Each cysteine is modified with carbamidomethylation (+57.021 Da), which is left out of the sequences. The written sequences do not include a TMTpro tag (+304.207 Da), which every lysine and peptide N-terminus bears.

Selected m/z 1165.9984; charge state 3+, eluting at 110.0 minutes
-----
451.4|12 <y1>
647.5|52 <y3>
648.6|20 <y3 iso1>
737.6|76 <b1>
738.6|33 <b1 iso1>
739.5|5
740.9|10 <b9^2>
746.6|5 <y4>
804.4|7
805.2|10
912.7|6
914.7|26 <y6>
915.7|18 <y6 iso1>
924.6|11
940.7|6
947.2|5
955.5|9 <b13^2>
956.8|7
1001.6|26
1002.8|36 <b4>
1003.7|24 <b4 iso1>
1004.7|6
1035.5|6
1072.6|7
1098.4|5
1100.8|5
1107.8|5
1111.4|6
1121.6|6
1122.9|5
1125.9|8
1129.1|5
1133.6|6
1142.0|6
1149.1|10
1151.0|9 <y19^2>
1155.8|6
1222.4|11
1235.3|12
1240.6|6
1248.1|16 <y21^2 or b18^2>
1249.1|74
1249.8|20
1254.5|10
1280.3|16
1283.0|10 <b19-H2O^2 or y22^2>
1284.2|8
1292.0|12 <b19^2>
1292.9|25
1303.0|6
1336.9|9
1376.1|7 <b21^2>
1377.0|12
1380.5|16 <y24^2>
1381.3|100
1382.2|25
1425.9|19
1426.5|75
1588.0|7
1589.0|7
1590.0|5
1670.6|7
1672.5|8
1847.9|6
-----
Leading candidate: KPPAPPSPVQSQSPSTNWSPAVPVK (99%)
PTMs: only the fixed ones; Calculated mass: 3494.9707 Da; Precursor mass error: +0.8 ppm; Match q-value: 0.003; Protein's organism: Homo sapiens; Measured neutral mass: 3494.973 Da; Residues whose order the peaks leave open: P2-A4, S7-V9, Q10-S13, P14-S19, P20-A21, P23-V24

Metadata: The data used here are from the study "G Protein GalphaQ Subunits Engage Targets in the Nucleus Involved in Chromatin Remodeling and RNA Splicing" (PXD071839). The sample was taken from Homo sapiens. Sample conditions: strain: HEK293A; material: cells; extract: streptavidin pulldown of biotinylated proteins; multiplexed conditions: Galphaq(Q209L)-TurboID, Galphaq(wild type)-TurboID, TurboID-CaaX control. enzyme=trypsin. Instrument: Orbitrap Fusion (fragmentation by CID). MS2 resolution: low (0.5 m/z tolerance).